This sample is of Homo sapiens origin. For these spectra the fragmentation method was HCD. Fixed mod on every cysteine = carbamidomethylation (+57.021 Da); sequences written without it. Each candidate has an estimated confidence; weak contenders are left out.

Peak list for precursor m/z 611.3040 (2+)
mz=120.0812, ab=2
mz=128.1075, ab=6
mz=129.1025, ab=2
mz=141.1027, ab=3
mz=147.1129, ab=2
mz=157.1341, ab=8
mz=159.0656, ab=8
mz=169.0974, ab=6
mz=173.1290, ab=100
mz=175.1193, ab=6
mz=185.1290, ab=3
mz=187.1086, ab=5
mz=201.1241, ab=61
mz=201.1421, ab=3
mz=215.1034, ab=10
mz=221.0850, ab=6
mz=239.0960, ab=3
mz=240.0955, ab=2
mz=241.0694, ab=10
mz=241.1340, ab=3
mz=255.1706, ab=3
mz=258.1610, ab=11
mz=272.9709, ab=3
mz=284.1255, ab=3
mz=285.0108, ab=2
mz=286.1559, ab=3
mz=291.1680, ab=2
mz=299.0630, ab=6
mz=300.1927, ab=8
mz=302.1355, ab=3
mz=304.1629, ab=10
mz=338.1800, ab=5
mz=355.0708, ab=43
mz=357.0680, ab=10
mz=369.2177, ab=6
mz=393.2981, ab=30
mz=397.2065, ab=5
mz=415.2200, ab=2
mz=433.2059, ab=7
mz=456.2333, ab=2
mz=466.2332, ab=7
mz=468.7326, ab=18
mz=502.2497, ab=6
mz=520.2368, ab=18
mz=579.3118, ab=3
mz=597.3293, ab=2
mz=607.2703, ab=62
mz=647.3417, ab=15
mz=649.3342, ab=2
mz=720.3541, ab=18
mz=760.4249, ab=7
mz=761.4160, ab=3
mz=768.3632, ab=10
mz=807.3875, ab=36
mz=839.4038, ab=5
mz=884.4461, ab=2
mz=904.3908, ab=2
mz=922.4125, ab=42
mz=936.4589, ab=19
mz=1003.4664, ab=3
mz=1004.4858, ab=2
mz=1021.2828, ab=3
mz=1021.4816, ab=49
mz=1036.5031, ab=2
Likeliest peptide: SIVDSISSEER
P(correct): 99%
Formula: C49H84N14O22 | Theoretical neutral mass: 1220.5885 Da | Intensity explained: 61% | Protein: Myogenic factor 6 (MYF6, P23409) | Species: Homo sapiens | Measured neutral mass: 1220.593 Da
Assignments: 175.12 = y1+ | 304.16 = y2+ | 433.21 = y3+ | 520.24 = y4+ | 607.27 = y5+ | 720.35 = y6+ | 807.39 = y7+ | 922.41 = y8+ | 1021.48 = y9+ | 201.12 = b2+ | 300.19 = b3+ | 415.22 = b4+ | 502.25 = b5+ | 1003.47 = y9-H2O+ | 397.21 = b4-H2O+ | 597.33 = b6-H2O+ | 173.13 = a2+ | 187.11 = internal VD-CO | 215.10 = internal VD | 284.13 = internal VDS-H2O | 302.14 = internal VDS